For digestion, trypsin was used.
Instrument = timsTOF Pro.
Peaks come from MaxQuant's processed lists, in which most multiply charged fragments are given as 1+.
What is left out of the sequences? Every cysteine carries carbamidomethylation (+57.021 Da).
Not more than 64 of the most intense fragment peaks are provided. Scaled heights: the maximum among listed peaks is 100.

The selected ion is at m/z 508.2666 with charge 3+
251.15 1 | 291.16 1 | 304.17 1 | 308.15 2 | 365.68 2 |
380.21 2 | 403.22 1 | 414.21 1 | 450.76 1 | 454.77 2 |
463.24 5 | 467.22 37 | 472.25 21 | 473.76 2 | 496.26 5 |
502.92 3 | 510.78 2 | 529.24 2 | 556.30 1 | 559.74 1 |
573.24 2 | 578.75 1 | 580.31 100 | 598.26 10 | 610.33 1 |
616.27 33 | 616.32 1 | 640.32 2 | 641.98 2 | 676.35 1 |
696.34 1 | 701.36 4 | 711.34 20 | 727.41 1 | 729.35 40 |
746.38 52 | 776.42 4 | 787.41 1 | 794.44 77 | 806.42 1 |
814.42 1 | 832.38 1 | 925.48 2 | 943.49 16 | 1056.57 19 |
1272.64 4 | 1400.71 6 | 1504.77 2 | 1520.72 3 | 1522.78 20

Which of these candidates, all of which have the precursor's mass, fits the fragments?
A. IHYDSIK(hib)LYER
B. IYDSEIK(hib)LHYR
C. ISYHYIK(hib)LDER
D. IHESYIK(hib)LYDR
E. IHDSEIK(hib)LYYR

(A)

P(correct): 0.90
Peak annotations:
ion	m/z
b2	251.15
b7-H2O++	463.24
y3	467.22
b7++	472.25
b4	529.24
y4	580.31
b5-H2O	598.26
b9++	610.33
b5	616.27
a6	701.36
b6-H2O	711.34
b6	729.35
y5	794.44
b7-H2O	925.48
b7	943.49
b8	1056.57
y9	1272.64
precursor	1522.78